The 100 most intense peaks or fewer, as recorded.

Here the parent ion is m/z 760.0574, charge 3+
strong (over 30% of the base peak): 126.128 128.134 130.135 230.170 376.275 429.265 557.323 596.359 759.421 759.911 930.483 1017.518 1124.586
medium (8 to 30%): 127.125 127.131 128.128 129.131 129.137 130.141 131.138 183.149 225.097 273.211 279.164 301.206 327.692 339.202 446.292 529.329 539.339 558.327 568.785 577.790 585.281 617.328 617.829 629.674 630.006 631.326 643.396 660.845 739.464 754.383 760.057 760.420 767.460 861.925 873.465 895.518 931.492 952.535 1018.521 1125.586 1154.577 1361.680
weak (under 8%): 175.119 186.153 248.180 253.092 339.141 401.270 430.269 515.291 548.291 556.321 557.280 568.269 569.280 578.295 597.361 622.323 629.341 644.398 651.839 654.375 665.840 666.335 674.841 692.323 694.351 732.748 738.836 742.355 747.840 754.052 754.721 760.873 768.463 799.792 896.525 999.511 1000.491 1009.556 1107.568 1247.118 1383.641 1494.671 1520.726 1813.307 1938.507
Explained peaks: 376.275: y(1) +K(tmt); 539.339: y(2) +Y; 596.359: y(3) +G; 873.465: y(5) +NY; 930.483: y(6) +G; 1017.518: y(7) +S; 1154.577: y(8) +H; 577.790: y(8)^2+; 1383.641: y(11) +GGD; 692.323: y(11)^2+; 301.206: b(1) +(tmt)-A; 429.265: b(2) +Q; 557.323: b(3) +Q; 654.375: b(4) +P; 767.460: b(5) +L; 895.518: b(6) +Q; 952.535: b(7) +G; 1009.556: b(8) +G; 1124.586: b(9) +D; 631.326: b(10)^2+ +H; 674.841: b(11)^2+ +S; 999.511: y(7)-H2O; 1000.491: y(7)-NH3; 568.785: y(8)-H2O^2+; 1494.671: y(12)-NH3; 747.840: y(12)-NH3^2+; 1107.568: b(9)-NH3; 622.323: b(10)-H2O^2+; 665.840: b(11)-H2O^2+; 694.351: b(12)-H2O^2+; 273.211: a(1); 401.270: a(2); 529.329: a(3); 739.464: a(5); 754.052: parent-H2O^3+; 754.383: parent-NH3^3+; 760.057: parent^3+; 225.097: internal HS; 253.092: internal DH; 339.202: internal QPL; 568.269: internal PLQGGD; 230.170: cleaved tag; 126.128: reporter ion; 127.125: reporter ion; 127.131: reporter ion; 128.128: reporter ion; 128.134: reporter ion; 129.131: reporter ion; 129.137: reporter ion; 130.135: reporter ion; 130.141: reporter ion; 131.138: reporter ion; 430.269: b(2) iso1; 558.327: b(3) iso1; 578.295: y(8)^2+ iso1; 597.361: y(3) iso1; 754.721: parent-NH3^3+ iso1; 768.463: b(5) iso1; 896.525: b(6) iso1; 931.492: y(6) iso1; 1018.521: y(7) iso1; 1125.586: b(9) iso1
Suggested sequence: (tmt)-AQQPLQGGDHSGNYGYK(tmt) (secure)
Formula: C94[13C]8H154N26[15N]2O31
Matched intensity: 78%
Backbone bonds with an ion: 15 of 16
Protein: Heterogeneous nuclear ribonucleoprotein Q (SYNCRIP, O60506)
Protein positions: 591-607
Precursor neutral mass: 2277.150 Da
Peptide ends: one end was not made by the enzyme
Residues the ladder does not order: N13-Y14

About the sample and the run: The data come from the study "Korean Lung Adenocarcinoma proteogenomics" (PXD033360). Sample from Homo sapiens. The sample: material: lung tissue; clinical group: never-smoker lung adenocarcinoma without EGFR or ALK alteration; extract: tryptic peptides, high-pH reversed-phase fraction, global proteome; fraction: 10. The peptides result from digestion with trypsin. The mass spectrometer used was Q Exactive, with HCD as the fragmentation method.